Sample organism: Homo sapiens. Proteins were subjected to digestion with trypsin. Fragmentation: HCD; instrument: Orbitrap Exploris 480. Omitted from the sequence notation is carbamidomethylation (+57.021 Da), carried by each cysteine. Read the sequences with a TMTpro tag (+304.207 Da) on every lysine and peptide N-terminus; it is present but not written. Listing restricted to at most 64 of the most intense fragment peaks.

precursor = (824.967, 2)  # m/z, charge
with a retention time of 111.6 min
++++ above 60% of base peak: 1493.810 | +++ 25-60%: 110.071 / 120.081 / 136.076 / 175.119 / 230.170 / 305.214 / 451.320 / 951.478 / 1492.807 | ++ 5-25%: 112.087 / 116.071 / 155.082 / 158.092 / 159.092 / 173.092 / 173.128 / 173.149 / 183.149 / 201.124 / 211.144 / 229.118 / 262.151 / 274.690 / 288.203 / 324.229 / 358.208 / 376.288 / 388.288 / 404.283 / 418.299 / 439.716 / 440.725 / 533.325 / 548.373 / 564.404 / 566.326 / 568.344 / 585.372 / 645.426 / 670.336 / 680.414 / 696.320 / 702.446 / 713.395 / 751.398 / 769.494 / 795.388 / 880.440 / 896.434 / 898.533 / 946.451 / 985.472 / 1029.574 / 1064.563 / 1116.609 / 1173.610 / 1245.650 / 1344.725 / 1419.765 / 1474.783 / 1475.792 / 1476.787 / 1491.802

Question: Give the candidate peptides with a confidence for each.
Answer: VESMEALPILSR (prob. 99%)

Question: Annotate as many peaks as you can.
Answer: 175.12 y1 +R; 262.15 y2 +S; 585.37 y5 +PIL; 769.49 y7 +AL; 898.53 y8 +E; 1029.57 y9 +M; 1116.61 y10 +S; 1245.65 y11 +E; 404.28 b1 +V; 533.33 b2 +E; 751.40 b4 +SM; 880.44 b5 +E; 951.48 b6 +A; 1064.56 b7 +L; 158.09 y1-NH3; 358.21 y3-NH3; 568.34 y5-NH3; 376.29 a1; 324.23 internal LPI; 112.09 Imm-R-NH3; 305.21 intact tag

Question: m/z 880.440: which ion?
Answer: The ion b5 gives the peak at m/z 880.440; it corresponds to the first 5 residues (VESME), charge 1+.

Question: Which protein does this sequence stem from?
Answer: Calmodulin-regulated spectrin-associated protein 1 (CAMSAP1, Q5T5Y3), residues 1425 to 1436.